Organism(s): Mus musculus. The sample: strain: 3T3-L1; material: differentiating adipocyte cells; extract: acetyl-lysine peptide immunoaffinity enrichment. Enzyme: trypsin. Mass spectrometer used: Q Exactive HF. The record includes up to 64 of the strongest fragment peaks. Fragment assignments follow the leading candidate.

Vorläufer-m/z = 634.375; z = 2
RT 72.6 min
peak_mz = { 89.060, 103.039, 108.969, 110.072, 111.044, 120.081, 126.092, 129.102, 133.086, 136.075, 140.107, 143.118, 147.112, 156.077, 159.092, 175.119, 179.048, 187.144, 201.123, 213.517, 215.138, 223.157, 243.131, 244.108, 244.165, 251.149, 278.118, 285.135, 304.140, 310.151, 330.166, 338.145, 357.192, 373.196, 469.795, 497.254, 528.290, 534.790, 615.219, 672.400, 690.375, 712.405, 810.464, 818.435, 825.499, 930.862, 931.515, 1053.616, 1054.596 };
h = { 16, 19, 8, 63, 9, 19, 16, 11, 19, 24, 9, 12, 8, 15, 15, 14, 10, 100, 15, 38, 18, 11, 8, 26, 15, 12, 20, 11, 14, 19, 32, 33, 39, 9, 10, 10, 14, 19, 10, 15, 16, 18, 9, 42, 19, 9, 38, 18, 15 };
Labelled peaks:
147.112 → y1
244.165 → y2
528.290 → y4
712.405 → y5
825.499 → y6
469.795 → y7^2
1053.616 → y8
215.138 → b2
330.166 → b3
129.102 → y1-18
187.144 → a2
110.072 → immonium H
120.081 → immonium F
Peptide call: TLDILK(prop)HFPK
How sure: 90%
Close rivals: nothing close
Elemental formula: C61H98N14O15
Calculated mass: 1266.7336 Da
Intensity explained: 36%
Cleavages seen: 7 of 9
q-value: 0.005
Source protein: NADH dehydrogenase [ubiquinone] 1 alpha subcomplex subunit 5 (Ndufa5, Q9CPP6)
Order taken from the database: T1-L2, H7-F8